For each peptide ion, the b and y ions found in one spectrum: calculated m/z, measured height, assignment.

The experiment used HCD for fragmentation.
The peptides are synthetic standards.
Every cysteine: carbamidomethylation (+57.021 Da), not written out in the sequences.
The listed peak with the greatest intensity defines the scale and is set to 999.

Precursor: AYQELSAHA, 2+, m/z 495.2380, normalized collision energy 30
[227.114, 809] "y2";[235.108, 579] "b2";[249.637, 100] "y5++";[298.151, 290] "y3";[363.166, 210] "b3"
[378.188, 170] "y7++";[385.183, 819] "y4";[450.714, 20] "b8++";[459.719, 120] "y8++";[498.267, 679] "y5"
[627.310, 999] "y6";[755.368, 909] "y7";[918.432, 50] "y8"

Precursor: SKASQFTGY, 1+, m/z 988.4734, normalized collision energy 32
[182.081, 160] "y1";[216.134, 480] "b2";[239.103, 190] "y2";[287.171, 470] "b3";[340.150, 260] "y3"
[374.203, 330] "b4";[487.219, 260] "y4";[502.262, 629] "b5";[615.277, 160] "y5";[649.330, 999] "b6"
[702.309, 140] "y6";[750.378, 629] "b7";[773.346, 110] "y7";[807.400, 370] "b8";[901.441, 80] "y8"

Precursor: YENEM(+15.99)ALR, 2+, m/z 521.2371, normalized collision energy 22
[175.119, 170] "y1";[288.203, 70] "y2";[293.113, 909] "b2";[359.240, 110] "y3";[375.184, 160] "y6++"
[407.156, 90] "b3";[439.705, 70] "y7++";[506.276, 160] "y4";[536.199, 60] "b4";[635.318, 150] "y5"
[683.234, 30] "b5";[749.361, 999] "y6";[754.271, 20] "b6";[867.355, 30] "b7";[878.404, 150] "y7"

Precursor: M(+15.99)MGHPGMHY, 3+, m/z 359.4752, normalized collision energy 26
[182.081, 290] "y1";[237.085, 80] "b4++";[279.083, 60] "b2";[302.631, 929] "y5++";[314.123, 90] "b6++"
[319.140, 220] "y2";[336.105, 30] "b3";[371.160, 180] "y6++";[379.643, 10] "b7++";[399.671, 260] "y7++"
[448.172, 60] "b8++";[450.181, 70] "y3";[507.202, 270] "y4";[604.255, 999] "y5";[627.238, 130] "b6"
[741.314, 30] "y6";[758.278, 70] "b7";[798.335, 30] "y7"

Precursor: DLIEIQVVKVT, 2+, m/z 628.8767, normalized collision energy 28
[120.066, 260] "y1";[219.134, 420] "y2";[229.118, 999] "b2";[342.202, 559] "b3";[347.229, 779] "y3"
[393.758, 60] "y7++";[446.297, 290] "y4";[458.279, 10] "y8++";[471.245, 689] "b4";[514.821, 150] "y9++"
[519.813, 100] "b9++";[545.366, 230] "y5";[584.329, 250] "b5";[673.424, 430] "y6";[712.388, 170] "b6"
[786.508, 420] "y7";[811.456, 440] "b7";[910.524, 549] "b8";[915.551, 669] "y8";[1028.635, 240] "y9"
[1038.619, 40] "b9";[1137.688, 140] "b10"